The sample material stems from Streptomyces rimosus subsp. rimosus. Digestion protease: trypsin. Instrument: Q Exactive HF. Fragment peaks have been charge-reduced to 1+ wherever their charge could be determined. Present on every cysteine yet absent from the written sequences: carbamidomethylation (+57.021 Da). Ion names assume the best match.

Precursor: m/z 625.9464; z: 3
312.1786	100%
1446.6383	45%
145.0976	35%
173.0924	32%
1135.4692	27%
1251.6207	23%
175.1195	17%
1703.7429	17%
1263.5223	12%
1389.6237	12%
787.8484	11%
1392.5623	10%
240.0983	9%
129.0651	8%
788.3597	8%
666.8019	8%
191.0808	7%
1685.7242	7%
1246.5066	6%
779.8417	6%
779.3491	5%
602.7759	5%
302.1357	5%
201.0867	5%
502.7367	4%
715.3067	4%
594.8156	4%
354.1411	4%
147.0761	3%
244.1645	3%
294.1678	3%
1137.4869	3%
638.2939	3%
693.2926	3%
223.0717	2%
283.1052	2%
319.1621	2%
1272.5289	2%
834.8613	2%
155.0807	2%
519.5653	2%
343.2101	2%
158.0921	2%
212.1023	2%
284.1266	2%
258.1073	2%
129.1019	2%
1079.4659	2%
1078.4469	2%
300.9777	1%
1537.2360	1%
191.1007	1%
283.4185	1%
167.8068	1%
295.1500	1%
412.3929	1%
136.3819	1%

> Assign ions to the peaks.
312.1786 y2, 1446.6383 y13, 145.0976 a2, 173.0924 b2, 175.1195 y1, 1703.7429 y15, 1389.6237 y12, 787.8484 y14^2+, 240.0983 int(EQ-H2O), 129.0651 int(GA), 666.8019 y11^2+, 1685.7242 y15-H2O, 602.7759 y9^2+, 302.1357 b3, 201.0867 int(AE), 502.7367 y7^2+, 715.3067 y13-NH3^2+, 294.1678 y2-H2O, 638.2939 y10^2+, 155.0807 b2-H2O, 158.0921 y1-NH3, 284.1266 b3-H2O, 258.1073 int(EQ), 295.1500 y2-NH3

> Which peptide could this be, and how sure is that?
TAEQGGGAAEYREEDHR
ID confidence: high, 99%

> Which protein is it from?
Acetyl-coenzyme A synthetase (acsA1, A0ABY3YVV4), residues 580 to 596.

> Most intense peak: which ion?
m/z 312.1786 is assigned as y2, that is, the last 2 residues (HR), charge 1+.

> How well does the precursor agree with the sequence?
By calculation the m/z is 625.9454, which means an error of +1.6 ppm.